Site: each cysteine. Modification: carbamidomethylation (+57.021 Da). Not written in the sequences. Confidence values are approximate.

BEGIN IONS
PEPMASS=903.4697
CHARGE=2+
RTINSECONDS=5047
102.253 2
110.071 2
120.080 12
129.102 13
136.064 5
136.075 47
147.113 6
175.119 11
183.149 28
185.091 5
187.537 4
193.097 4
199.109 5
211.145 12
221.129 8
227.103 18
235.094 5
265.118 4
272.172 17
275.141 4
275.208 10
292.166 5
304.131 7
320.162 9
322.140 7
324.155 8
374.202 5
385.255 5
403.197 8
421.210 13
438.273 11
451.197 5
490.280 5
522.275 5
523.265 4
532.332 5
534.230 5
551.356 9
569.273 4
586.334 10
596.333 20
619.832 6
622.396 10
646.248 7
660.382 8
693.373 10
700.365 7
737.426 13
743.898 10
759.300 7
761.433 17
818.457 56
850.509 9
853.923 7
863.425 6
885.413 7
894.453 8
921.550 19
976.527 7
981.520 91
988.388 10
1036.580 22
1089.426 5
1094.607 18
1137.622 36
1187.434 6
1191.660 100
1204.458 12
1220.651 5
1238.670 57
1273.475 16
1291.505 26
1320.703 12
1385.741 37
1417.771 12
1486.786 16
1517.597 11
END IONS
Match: VGYTFTTDALDALYKK (99%)
Modifications: none; Monoisotopic mass: 1804.9247 Da; Error: +0.1 ppm; Intensity explained: 38%; Cleavages seen: 13 of 15; Species: Pisum sativum; Residues whose order the peaks leave open: V1-Y3
Annotated peaks:
1238.670  y11
136.075  imm. Y
1385.741  y12
1137.622  y10
1036.580  y9
921.550  y8
1486.786  y13
737.426  y6
129.102  a2
421.210  b4
120.080  imm. F
438.273  y3
622.396  y5
275.208  y2
743.898  y13 2+
693.373  y12 2+
551.356  y4
850.509  y7
320.162  b3
403.197  b4-H2O
322.140  int GYT
304.131  int GYT-H2O
885.413  b8
619.832  y11 2+
147.113  y1
292.166  a3
1220.651  y11-H2O

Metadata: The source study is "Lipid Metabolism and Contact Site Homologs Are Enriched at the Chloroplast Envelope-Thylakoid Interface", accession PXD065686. The sample was obtained from Lathyrus oleraceus. The sample: material: chloroplast membrane fraction; extract: sucrose gradient membrane fraction, in-gel tryptic digest. Enzymatic digestion was performed using trypsin. Instrument for these spectra: Orbitrap Eclipse.